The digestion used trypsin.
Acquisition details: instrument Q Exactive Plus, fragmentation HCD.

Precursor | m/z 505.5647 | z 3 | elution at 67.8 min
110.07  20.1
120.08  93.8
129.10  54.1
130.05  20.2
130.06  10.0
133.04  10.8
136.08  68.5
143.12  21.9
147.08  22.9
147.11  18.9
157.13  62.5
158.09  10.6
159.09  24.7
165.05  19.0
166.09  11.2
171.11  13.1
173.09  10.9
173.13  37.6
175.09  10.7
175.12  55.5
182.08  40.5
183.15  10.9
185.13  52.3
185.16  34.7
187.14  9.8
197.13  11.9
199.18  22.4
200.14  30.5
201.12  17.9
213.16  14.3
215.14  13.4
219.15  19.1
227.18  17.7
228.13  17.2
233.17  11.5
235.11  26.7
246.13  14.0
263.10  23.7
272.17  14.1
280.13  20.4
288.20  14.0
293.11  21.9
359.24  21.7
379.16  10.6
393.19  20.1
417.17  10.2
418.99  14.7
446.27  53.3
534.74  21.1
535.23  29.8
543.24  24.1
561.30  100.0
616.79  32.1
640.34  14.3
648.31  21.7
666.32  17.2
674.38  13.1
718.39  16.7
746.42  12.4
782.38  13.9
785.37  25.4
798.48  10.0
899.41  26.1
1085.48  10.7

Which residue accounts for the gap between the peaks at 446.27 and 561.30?
The observed gap, 115.03, agrees with the residue mass of aspartate (D), 115.03.

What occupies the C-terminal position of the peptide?
The residue is arginine (R).

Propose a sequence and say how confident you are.
QSYMEDSLDSAIR [very strong, 99%]

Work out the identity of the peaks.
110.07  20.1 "unknown"
120.08  93.8 "unknown"
129.10  54.1 "unknown"
130.05  20.2 "unknown"
130.06  10.0 "unknown"
133.04  10.8 "unknown"
136.08  68.5 "Y immonium"
143.12  21.9 "unknown"
147.08  22.9 "unknown"
147.11  18.9 "unknown"
157.13  62.5 "unknown"
158.09  10.6 "y1-NH3"
159.09  24.7 "unknown"
165.05  19.0 "unknown"
166.09  11.2 "unknown"
171.11  13.1 "unknown"
173.09  10.9 "unknown"
173.13  37.6 "unknown"
175.09  10.7 "unknown"
175.12  55.5 "y1"
182.08  40.5 "unknown"
183.15  10.9 "unknown"
185.13  52.3 "unknown"
185.16  34.7 "unknown"
187.14  9.8 "unknown"
197.13  11.9 "unknown"
199.18  22.4 "unknown"
200.14  30.5 "unknown"
201.12  17.9 "unknown"
213.16  14.3 "unknown"
215.14  13.4 "unknown"
219.15  19.1 "unknown"
227.18  17.7 "unknown"
228.13  17.2 "unknown"
233.17  11.5 "unknown"
235.11  26.7 "unknown"
246.13  14.0 "unknown"
263.10  23.7 "unknown"
272.17  14.1 "unknown"
280.13  20.4 "unknown"
288.20  14.0 "y2"
293.11  21.9 "unknown"
359.24  21.7 "y3"
379.16  10.6 "b3"
393.19  20.1 "unknown"
417.17  10.2 "unknown"
418.99  14.7 "unknown"
446.27  53.3 "y4"
534.74  21.1 "unknown"
535.23  29.8 "unknown"
543.24  24.1 "unknown"
561.30  100.0 "y5"
616.79  32.1 "unknown"
640.34  14.3 "unknown"
648.31  21.7 "unknown"
666.32  17.2 "unknown"
674.38  13.1 "y6"
718.39  16.7 "unknown"
746.42  12.4 "unknown"
782.38  13.9 "unknown"
785.37  25.4 "unknown"
798.48  10.0 "unknown"
899.41  26.1 "unknown"
1085.48  10.7 "unknown"

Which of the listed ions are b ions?
b3.

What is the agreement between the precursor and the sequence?
The calculated value is m/z 505.5646, and the resulting error is +0.3 ppm.

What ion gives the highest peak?
At m/z 561.30: y5, corresponding to the last 5 residues (DSAIR), charge 1+.

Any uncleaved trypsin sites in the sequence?
Missed cleavages: none.